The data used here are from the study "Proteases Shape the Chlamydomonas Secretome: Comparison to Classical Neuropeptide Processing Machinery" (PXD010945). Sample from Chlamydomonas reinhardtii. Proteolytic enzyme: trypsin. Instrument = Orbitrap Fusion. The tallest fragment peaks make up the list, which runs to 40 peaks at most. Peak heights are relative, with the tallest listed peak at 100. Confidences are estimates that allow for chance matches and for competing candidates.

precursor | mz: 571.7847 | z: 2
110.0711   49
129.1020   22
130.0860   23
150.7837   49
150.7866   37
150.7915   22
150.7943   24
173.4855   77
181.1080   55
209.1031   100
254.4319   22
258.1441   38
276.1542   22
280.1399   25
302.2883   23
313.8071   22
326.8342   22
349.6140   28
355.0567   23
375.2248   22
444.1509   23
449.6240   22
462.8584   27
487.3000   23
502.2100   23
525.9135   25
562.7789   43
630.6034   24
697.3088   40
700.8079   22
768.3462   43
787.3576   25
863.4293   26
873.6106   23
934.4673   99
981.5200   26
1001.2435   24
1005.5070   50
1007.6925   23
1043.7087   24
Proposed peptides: {"HAAMTQGAVEK": "99%"}
PTMs: none
Monoisotopic mass: 1141.5550 Da
Error: -0.1 ppm
Share of listed intensity explained: 49%
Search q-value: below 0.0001
Order not fixed by the main ion series: M4-G7, E10-K11
Matched peaks: b2 (209.10), y9 (934.47), a2 (181.11), y10 (1005.51), imm(H) (110.07), b8 (768.35), p-H2O^2 (562.78), b7 (697.31), y2-H2O (258.14), y8 (863.43), b3 (280.14), y1-NH3 (130.09), y3 (375.22), y1-H2O (129.10), y2 (276.15)